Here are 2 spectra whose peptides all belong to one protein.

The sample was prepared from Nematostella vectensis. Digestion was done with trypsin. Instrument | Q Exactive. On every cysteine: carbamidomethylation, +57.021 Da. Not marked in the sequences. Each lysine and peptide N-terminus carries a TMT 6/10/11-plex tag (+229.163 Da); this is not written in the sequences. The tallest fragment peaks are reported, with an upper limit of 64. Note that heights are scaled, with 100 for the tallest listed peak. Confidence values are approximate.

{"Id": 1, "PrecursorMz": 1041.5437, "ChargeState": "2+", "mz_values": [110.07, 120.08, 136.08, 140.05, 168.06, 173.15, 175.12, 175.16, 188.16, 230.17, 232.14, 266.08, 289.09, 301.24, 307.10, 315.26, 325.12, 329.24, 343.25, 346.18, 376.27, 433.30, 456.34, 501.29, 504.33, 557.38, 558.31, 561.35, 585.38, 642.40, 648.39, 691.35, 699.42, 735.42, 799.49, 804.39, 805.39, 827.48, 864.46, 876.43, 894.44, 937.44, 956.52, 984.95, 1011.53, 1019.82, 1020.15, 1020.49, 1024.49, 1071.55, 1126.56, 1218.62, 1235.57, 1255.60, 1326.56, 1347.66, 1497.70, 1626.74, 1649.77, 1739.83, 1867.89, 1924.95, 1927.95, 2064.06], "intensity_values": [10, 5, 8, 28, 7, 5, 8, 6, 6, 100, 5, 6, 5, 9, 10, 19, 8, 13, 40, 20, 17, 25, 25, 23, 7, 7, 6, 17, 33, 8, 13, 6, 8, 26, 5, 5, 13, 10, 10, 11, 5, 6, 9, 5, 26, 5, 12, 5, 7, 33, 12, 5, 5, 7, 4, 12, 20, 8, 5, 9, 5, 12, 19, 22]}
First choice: LLEGGQEDFESSGAGK 99%
Assigned peaks: {"y1": 376.27, "y2": 433.30, "y3": 504.33, "y4": 561.35, "y5": 648.39, "y6": 735.42, "y7": 864.46, "y8": 1011.53, "y9": 1126.56, "y10": 1255.60, "y13": 1497.70, "y14": 1626.74, "y15": 1739.83, "b1": 343.25, "b2": 456.34, "b3": 585.38, "b4": 642.40, "b5": 699.42, "b6": 827.48, "b7": 956.52, "b8": 1071.55, "b9": 1218.62, "b10": 1347.66, "b14": 1649.77, "a1": 315.26, "a3": 557.38, "a6": 799.49, "imm(F)": 120.08, "cleaved tag": 230.17}

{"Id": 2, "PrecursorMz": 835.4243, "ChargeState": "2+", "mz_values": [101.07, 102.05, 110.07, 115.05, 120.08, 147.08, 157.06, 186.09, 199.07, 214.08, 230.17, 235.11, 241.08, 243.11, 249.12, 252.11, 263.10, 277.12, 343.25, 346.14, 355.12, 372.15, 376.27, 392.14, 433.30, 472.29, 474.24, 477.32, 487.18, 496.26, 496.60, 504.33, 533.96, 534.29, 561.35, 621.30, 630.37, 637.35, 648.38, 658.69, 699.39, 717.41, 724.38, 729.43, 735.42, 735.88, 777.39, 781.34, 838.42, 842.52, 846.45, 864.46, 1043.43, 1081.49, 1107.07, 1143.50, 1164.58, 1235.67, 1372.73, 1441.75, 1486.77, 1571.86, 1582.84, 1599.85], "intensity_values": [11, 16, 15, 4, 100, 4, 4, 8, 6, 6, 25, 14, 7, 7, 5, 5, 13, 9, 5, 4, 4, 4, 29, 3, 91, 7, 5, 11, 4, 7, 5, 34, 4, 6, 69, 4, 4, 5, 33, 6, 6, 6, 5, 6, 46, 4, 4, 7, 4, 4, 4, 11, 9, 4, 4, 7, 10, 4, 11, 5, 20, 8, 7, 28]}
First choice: GQEDFESSGAGK 99%
Assigned peaks: {"y1": 376.27, "y2": 433.30, "y3": 504.33, "y4": 561.35, "y5": 648.38, "y6": 735.42, "y7": 864.46, "y5-H2O": 630.37, "y6-H2O": 717.41, "y7-H2O": 846.45, "internal GAG": 186.09, "internal DF-CO": 235.11, "internal FE-CO": 249.12, "internal DF": 263.10, "internal FE": 277.12, "internal EDF": 392.14, "imm(Q)": 101.07, "imm(E)": 102.05, "imm(F)": 120.08, "cleaved tag": 230.17}

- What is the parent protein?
  Keratin, type I cytoskeletal 9 (KRT9, P35527, Homo sapiens).

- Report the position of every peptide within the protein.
  LLEGGQEDFESSGAGK (457-472), GQEDFESSGAGK (461-472).

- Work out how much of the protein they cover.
  3% (16 of 623 residues).